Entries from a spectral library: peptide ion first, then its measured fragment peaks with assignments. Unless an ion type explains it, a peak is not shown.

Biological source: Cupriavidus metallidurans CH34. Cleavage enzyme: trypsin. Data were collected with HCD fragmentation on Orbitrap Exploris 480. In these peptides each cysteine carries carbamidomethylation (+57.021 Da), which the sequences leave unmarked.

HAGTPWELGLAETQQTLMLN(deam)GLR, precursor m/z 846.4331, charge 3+
175.119 402 y1
185.129 143 LA internal
201.087 189 AE internal
209.104 143 b2
212.103 156 TQ-H2O internal
215.140 96 TL internal
230.113 271 TQ internal
288.203 85 y2
345.224 999 y3
349.160 101 b4-H2O
367.173 255 b4
390.179 113 b7++
443.223 86 y4-NH3
446.718 90 b8++
460.250 759 y4
475.230 292 b9++
573.336 438 y5
579.307 81 y10-NH3++
704.373 496 y6
746.371 83 b14++
761.342 128 b7-H2O
779.343 405 b7
817.450 332 y7
892.431 264 b8
918.514 500 y8
921.454 104 a9
931.435 88 b9-H2O
949.454 636 b9
1029.552 174 y9-NH3
1034.540 106 a10
1046.571 341 y9
1062.536 437 b10
1133.580 267 b11
1134.578 286 b11 isotope
1174.625 160 y10
1262.612 169 b12
1275.677 221 y11
1404.697 164 y12
1475.735 141 y13
Estimated probability: 99%